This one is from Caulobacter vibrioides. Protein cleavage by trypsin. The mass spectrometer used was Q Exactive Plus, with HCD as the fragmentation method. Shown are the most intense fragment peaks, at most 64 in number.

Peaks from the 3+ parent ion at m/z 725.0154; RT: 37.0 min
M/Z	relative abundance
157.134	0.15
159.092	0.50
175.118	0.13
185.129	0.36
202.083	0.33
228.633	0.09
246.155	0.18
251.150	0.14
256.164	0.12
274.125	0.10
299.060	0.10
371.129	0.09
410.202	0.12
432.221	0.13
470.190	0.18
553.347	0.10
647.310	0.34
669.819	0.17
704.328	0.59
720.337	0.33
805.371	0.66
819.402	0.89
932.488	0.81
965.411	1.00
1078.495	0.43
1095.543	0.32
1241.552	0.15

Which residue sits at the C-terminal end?
R (arginine).

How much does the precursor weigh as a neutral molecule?
With 1.00728 as the proton mass, (m/z − 1.00728) × 3 = 2172.024 Da.

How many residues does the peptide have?
19 residues.

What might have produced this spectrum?
  HLPENEVLYLC(cam)TGSQGEAR	99%

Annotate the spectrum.
y9 965.411, b7 819.402, b8 932.488, y8 805.371, y7 704.328, y10 1078.495, y6 647.310, b6 720.337, b9 1095.543, int. PENE 470.190, y2 246.155, y11 1241.552, b2 251.150, y1 175.118, y4 432.221, b7^2 410.202